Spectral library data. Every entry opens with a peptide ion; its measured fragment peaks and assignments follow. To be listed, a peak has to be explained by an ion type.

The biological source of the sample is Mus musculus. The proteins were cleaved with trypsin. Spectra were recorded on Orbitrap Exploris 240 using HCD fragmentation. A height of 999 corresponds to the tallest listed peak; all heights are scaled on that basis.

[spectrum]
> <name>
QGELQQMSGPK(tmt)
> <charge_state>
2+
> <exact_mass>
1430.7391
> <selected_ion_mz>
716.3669
#Peak m/z;Rel. Int.;Annotation
1117.604;52;y8
1004.523;141;y7
987.497;131;y7-NH3
986.511;26;y7-H2O
876.466;311;y6
859.440;222;y6-NH3
858.456;77;y6-H2O
748.410;631;y5
730.399;37;y5-H2O
707.359;73;parent-H2O++
667.293;44;b6-NH3
666.310;61;b6-H2O
617.372;999;y4
599.362;56;y4-H2O
556.263;39;b5
539.235;63;b5-NH3
538.253;82;b5-H2O
530.342;600;y3
512.331;29;y3-H2O
493.761;36;y7-H2O++
473.321;525;y2
428.207;86;b4
411.181;109;b4-NH3
410.197;114;b4-H2O
376.270;177;y1
370.203;39;internal-LQQ
315.125;370;b3
300.151;32;internal-GEL
298.099;240;b3-NH3
297.115;229;b3-H2O
257.121;85;internal-QQ
243.130;24;internal-EL
242.146;140;internal-LQ
230.167;252;intact tag
225.120;41;internal-EL-H2O
187.069;54;internal-GE
186.085;161;b2
169.058;103;b2-NH3
168.074;126;b2-H2O
158.090;27;a2
Chance of being right: 99%

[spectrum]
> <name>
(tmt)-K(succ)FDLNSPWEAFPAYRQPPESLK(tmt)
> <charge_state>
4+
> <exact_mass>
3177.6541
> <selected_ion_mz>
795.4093
#Peak m/z;Rel. Int.;Annotation
1514.828;71;y11
1073.053;108;y16++
1034.517;372;b6
1024.529;141;y15++
1016.509;169;b6-H2O
1011.562;58;y7-NH3 isotope
1010.558;55;y7-NH3
1006.524;142;a6
947.486;297;b5
931.486;236;y14++
922.486;103;y14-H2O++
919.492;61;a5
899.526;385;y6
866.968;349;y13++
833.443;335;b4
831.448;325;y12++
802.473;155;y5
757.917;999;y11++
749.406;79;y11-NH3++
720.364;979;b3
709.393;65;y10++
705.420;58;y4
616.309;45;internal-PAYRQ
605.340;71;b2
592.347;43;y8++
576.383;112;y3
508.758;135;b6-H2O++
500.205;50;internal-SPWE
489.352;81;y2
488.252;60;internal-PAYR
484.211;127;internal-PWEA
458.274;350;b1
450.267;117;y6++
413.175;145;internal-PWE
376.270;177;y1
316.124;83;internal-WE
284.135;295;internal-PW
263.098;75;internal-FD
256.140;260;internal-PW-CO
230.166;182;intact tag
202.079;66;internal-NS
159.089;132;Imm-W
136.074;55;Imm-Y
120.079;186;Imm-F
Chance of being right: 90%